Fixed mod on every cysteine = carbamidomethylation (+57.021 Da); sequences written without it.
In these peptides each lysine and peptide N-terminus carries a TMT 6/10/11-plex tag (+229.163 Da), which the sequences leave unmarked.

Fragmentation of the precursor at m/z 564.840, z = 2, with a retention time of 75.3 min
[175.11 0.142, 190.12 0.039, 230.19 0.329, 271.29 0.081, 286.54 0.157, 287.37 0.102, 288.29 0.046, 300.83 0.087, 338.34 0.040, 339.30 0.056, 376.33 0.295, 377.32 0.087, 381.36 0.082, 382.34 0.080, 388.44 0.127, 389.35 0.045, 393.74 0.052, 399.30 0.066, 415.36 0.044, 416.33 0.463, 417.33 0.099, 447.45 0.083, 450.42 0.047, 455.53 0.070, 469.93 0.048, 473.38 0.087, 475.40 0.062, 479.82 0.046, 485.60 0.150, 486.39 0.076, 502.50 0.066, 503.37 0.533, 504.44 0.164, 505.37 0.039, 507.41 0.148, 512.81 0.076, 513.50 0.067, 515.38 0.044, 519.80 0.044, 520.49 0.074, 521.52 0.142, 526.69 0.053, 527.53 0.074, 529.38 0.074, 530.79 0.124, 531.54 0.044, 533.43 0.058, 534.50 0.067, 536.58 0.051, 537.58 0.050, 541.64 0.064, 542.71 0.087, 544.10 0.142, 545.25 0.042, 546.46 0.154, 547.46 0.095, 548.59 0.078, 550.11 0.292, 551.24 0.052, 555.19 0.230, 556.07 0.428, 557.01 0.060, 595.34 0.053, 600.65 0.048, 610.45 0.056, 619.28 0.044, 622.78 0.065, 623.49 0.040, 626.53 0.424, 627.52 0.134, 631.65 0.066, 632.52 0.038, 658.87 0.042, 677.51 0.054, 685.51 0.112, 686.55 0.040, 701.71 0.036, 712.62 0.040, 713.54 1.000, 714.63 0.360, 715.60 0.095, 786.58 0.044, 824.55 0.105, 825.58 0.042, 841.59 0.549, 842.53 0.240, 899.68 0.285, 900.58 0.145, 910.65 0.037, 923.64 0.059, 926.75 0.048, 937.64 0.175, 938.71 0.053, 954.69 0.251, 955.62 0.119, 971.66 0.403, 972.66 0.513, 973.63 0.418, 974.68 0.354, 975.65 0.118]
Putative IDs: {"WSPIQLR": "very strong"}
Elemental formula: C50[13C]4H86N13[15N]O12
Matched intensity: 42%
Bond coverage: 5 of 6
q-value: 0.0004
Order not shown by the fragments: I4-Q5
Fragment annotation: y1 175.11; y2-NH3 271.29; y2 288.29; a1 388.44; y3-NH3 399.30; y3 or b1 416.33; a2 475.40; b2 503.37; b2 isotope 504.44; y4 529.38; p-H2O^2+ 556.07; y5 626.53; y5 isotope 627.52; a4 685.51; y6 713.54; y6 isotope 714.63; b5-NH3 824.55; b5-NH3 isotope 825.58; b5 841.59; b5 isotope 842.53; b6-NH3 937.64; b6-NH3 isotope 938.71; b6 954.69; b6 isotope 955.62

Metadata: The sample was taken from Synechococcus elongatus PCC 7942 = FACHB-805. Conditions of this sample: strain: PCC 7942; time: dusk; extract: insoluble pellet fraction. Proteolytic enzyme: trypsin. Precursors were fragmented using CID; instrument: Orbitrap Fusion Lumos. Fragment m/z values are accurate only to about 0.5.